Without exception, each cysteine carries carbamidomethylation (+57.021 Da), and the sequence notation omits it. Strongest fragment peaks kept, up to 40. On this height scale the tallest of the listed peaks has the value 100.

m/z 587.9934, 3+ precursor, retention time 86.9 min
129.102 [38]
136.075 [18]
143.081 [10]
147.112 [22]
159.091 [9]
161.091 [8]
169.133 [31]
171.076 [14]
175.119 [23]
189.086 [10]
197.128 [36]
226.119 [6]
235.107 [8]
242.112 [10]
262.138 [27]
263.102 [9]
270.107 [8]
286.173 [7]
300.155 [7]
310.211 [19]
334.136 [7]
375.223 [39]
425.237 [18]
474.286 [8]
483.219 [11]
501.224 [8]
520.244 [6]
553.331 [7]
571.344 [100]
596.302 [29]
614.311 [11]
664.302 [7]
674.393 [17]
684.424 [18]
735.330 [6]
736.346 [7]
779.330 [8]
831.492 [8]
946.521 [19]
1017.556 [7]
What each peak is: 129.102: y1-H2O, 147.112: y1, 161.091: a2, 169.133: internal PV-CO, 171.076: b2-H2O, 189.086: b2, 197.128: internal PV, 235.107: internal DF-CO, 242.112: b3-H2O, 262.138: y2, 263.102: internal DF, 286.173: y5²⁺, 300.155: internal LAD, 310.211: internal LPV, 334.136: internal ADF, 375.223: y3, 425.237: internal PVLD, 474.286: y4, 501.224: b6-H2O, 553.331: y5-H2O, 571.344: y5, 614.311: b7-H2O, 684.424: y6, 831.492: y7, 946.521: y8, 1017.556: y9
Match: STATASILADFLPVLDK
Confidence: very high
PTMs: none
Molecular formula: C80H132N18O26
Bond coverage: 10 of 16
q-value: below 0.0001

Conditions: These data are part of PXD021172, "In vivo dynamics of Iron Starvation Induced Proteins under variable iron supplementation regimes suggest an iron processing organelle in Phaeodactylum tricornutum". The analysed material came from Phaeodactylum tricornutum. The sample: material: cells. The digestion used trypsin. Note that the instrument was Q Exactive Plus.